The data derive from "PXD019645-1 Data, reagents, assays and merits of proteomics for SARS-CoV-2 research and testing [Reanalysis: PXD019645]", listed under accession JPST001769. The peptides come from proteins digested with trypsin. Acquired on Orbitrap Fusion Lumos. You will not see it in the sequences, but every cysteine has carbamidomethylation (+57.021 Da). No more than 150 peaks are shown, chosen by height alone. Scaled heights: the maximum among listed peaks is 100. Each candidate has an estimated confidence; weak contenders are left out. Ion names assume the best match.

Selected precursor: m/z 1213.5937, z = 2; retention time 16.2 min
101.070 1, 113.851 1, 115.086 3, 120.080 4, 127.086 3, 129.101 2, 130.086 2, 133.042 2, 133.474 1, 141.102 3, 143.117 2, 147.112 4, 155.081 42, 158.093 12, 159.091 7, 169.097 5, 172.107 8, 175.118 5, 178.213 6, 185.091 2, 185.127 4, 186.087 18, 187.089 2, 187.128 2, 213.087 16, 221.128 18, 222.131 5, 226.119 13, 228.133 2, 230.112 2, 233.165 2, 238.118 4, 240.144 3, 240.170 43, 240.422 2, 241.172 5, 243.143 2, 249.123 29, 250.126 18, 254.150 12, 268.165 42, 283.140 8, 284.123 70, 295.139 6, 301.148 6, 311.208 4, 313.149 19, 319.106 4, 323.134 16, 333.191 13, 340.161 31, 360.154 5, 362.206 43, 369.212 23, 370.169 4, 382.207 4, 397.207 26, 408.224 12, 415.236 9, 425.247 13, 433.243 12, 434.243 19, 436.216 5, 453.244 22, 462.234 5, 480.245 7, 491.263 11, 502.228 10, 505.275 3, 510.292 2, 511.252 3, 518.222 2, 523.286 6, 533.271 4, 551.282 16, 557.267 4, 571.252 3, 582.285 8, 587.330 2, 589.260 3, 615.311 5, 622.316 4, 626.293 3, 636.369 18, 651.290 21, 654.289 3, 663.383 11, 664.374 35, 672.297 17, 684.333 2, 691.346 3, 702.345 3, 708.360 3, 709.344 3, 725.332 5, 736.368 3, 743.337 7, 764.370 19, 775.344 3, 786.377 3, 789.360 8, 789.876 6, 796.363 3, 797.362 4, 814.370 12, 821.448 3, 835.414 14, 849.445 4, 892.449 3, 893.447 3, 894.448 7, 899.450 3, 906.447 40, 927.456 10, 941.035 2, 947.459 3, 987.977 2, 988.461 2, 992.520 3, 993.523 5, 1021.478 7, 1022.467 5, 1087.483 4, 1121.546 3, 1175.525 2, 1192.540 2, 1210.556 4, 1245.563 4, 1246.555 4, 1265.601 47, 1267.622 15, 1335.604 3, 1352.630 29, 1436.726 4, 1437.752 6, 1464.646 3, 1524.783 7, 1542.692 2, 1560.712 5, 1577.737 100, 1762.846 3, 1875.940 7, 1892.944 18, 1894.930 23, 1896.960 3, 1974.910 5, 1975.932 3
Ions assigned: 147.112 y1, 333.191 y2, 491.263 y4, 651.290 y5, 764.370 y6, 835.414 y7, 906.447 y8, 1021.478 y9, 1265.601 y11, 1352.630 y12, 1577.737 y14, 789.360 y14++, 186.087 b2, 283.140 b3, 340.161 b4, 453.244 b5, 736.368 b8, 849.445 b9, 129.101 y1-H2O, 130.086 y1-NH3, 1335.604 y12-NH3, 1560.712 y14-NH3, 323.134 b4-NH3, 436.216 b5-NH3, 533.271 b6-NH3, 158.093 a2, 425.247 a5, 821.448 a9, 226.119 int(APG), 268.165 int(PGI), 284.123 int(PDA), 295.139 int(PQS-H2O), 313.149 int(PQS), 319.106 int(CSA), 360.154 int(PFD), 397.207 int(IPDA), 480.245 int(PGIPD), 502.228 int(PFDAA), 551.282 int(PGIPDA), 557.267 int(PQSPF), 615.311 int(PFDAAL), 622.316 int(PDALPQ), 672.297 int(PQSPFD), 101.070 imm. Q, 120.080 imm. F, 133.042 imm. C(cam), 159.091 imm. W, 187.089 b2 iso1
Leading candidate: NAPGIPDALPQSPFDAALCSAWK [very high]
Theoretical neutral mass: 2425.1736 Da | Error: -0.3 ppm | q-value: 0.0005